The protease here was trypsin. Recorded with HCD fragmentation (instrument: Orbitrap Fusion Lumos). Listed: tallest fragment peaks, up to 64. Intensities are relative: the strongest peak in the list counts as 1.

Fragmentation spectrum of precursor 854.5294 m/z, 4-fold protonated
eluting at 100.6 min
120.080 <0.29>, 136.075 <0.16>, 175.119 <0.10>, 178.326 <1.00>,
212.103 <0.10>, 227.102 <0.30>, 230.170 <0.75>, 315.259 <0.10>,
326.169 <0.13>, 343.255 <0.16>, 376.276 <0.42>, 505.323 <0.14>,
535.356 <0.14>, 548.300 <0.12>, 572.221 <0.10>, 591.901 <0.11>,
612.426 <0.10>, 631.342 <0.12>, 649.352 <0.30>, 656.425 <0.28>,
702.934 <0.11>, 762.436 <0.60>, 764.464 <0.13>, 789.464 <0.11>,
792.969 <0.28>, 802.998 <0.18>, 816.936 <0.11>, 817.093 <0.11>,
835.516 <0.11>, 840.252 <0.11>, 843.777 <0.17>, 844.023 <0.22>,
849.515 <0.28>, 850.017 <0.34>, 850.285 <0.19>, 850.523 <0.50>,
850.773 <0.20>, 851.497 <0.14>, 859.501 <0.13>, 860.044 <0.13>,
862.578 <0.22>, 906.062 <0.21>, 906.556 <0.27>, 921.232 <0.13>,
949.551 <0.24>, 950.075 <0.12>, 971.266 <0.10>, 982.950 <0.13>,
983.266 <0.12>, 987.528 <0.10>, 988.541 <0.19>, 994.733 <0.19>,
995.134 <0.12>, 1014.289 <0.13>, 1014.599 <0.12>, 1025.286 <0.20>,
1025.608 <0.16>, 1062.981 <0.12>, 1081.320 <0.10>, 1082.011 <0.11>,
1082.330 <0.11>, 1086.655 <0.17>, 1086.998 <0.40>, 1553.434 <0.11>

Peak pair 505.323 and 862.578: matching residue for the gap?
The gap comes to 357.255. The residue that fits is lysine (K) with a TMT 6/10/11-plex tag, residue mass 357.258.

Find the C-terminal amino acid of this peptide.
K (lysine).

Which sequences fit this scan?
{"[TMT6plex]-LQALGK[TMT6plex]IESEGLLSLTTQLVK[TMT6plex]EK[TMT6plex]": "very strong"}

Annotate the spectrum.
- y1, 376.28
- y2, 505.32
- y3, 862.58
- y8++, 702.93
- y10++, 803.00
- b1, 343.26
- b6++, 535.36
- b7++, 591.90
- b8++, 656.43
- b10++, 764.46
- b11++, 792.97
- b12++, 849.52
- b13++, 906.06
- a1, 315.26
- precursor-H2O++++, 850.02
- precursor-NH3++++, 850.29
- intact tag, 230.17

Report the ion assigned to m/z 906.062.
At m/z 906.062: b13++, corresponding to the first 13 residues (LQALGKIESEGLL), charge 2+.

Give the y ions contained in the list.
y1, y2, y3, y8 and y10.

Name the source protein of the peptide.
Small ribosomal subunit protein mS27 (MRPS27, Q92552), residues 341 to 363.

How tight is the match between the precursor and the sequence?
The computed m/z is 854.5294; the error is therefore 0.0 ppm.